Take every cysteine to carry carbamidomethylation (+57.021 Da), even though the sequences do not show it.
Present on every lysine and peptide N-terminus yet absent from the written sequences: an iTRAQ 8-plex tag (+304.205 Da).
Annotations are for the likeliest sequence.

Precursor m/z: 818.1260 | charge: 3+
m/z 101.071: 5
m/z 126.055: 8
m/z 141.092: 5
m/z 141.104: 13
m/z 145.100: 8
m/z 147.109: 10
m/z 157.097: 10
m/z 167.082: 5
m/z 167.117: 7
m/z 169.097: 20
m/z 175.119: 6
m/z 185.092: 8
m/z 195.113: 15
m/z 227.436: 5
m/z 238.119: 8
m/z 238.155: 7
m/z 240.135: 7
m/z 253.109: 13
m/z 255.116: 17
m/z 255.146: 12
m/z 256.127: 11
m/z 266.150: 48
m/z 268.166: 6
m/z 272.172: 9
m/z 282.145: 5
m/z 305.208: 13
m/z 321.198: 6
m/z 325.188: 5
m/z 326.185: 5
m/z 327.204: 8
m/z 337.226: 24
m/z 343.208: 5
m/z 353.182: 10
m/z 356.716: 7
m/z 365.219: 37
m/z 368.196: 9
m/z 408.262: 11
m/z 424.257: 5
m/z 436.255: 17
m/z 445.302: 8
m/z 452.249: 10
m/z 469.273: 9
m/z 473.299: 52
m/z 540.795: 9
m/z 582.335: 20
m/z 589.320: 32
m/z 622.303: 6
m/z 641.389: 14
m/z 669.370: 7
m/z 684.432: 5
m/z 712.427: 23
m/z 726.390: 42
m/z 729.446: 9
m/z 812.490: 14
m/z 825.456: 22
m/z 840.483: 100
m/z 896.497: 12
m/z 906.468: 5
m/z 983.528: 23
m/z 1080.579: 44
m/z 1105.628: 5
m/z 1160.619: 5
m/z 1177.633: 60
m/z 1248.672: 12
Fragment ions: 175.119 y1, 272.172 y2, 343.208 y3, 582.335 y6, 669.370 y7, 726.390 y8, 825.456 y9, 896.497 y10, 983.528 y11, 1080.579 y12, 540.795 y12 2+, 1177.633 y13, 589.320 y13 2+, 1248.672 y14, 473.299 b2, 641.389 b4, 712.427 b5, 840.483 b6, 1105.628 b9, 255.146 y2-NH3, 326.185 y3-NH3, 1160.619 y13-NH3, 445.302 a2, 684.432 a5, 812.490 a6, 157.097 internal-VG, 167.082 internal-PS-H2O, 167.117 internal-PP-CO, 169.097 internal-AP, 185.092 internal-PS, 195.113 internal-PP, 238.119 internal-PSA-H2O, 240.135 internal-APA, 256.127 internal-PSA, 266.150 internal-PPA, 268.166 internal-PAV, 282.145 internal-PPS, 353.182 internal-APPS, 365.219 internal-PPAV, 368.196 internal-PAAQ, 436.255 internal-PPAVA, 452.249 internal-PPSAV, 101.071 imm. Q
Call: PAPAAQPPAVAPPSAVGSPAAAPR [confident, 99%]
Molecular formula: C103[13C]7H178N31[15N]O31; Calculated mass: 2451.3541 Da; Mass error: +0.8 ppm; Matched intensity: 80%; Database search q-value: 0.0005; Measured neutral mass: 2451.356 Da; Stretches of unproven order: P1-A2, P3-A4, P7-A9, P19-A21

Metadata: Taxonomy: Capra hircus. The peptides result from digestion with trypsin. Acquisition instrument: Q Exactive HF.